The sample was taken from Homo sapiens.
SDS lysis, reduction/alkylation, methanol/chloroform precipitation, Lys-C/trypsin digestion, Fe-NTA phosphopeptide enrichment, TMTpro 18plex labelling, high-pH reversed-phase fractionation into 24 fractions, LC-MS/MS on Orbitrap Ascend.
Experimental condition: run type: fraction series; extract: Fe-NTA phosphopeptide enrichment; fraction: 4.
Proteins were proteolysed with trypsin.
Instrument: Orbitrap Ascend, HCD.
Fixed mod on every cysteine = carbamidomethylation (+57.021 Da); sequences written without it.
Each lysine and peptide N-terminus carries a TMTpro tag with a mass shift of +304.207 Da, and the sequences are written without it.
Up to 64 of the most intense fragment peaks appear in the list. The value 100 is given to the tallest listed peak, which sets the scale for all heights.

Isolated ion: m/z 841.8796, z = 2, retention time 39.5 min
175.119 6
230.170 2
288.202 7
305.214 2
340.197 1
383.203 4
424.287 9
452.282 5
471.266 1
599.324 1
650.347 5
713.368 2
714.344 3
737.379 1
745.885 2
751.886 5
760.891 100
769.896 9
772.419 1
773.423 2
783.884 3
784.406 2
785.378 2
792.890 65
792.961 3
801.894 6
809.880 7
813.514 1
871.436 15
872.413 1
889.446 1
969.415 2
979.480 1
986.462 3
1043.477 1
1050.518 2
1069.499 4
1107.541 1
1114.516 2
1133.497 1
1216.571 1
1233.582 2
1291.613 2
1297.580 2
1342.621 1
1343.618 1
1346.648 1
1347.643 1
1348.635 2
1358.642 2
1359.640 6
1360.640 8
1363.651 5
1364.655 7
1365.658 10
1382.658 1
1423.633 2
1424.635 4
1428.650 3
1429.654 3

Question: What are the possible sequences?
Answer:
1. FM[Oxidation]DSAGGGAGGS[Phospho]LR (confident)

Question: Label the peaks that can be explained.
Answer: 175.119: y1 | 288.202: y2 | 305.214: cleaved tag | 424.287: a1 | 452.282: b1 | 471.266: y5-H3PO4 | 650.347: b3-CH4SO | 713.368: y9-H3PO4 | 714.344: b3 | 737.379: b4-CH4SO | 784.406: y10-H3PO4 | 792.890: parent-H3PO4^2 | 809.880: parent-CH4SO^2 | 871.436: y11-H3PO4 | 872.413: b5 | 969.415: y11 | 979.480: b8-CH4SO | 986.462: b7 | 1043.477: b8 | 1050.518: b9-CH4SO | 1107.541: b10-CH4SO | 1114.516: b9 | 1133.497: y13-H3PO4 | 1297.580: b12-H3PO4

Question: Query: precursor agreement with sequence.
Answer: The m/z calculates to 841.8801, so the error is -0.6 ppm.

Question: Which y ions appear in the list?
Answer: y1, y2 and y11.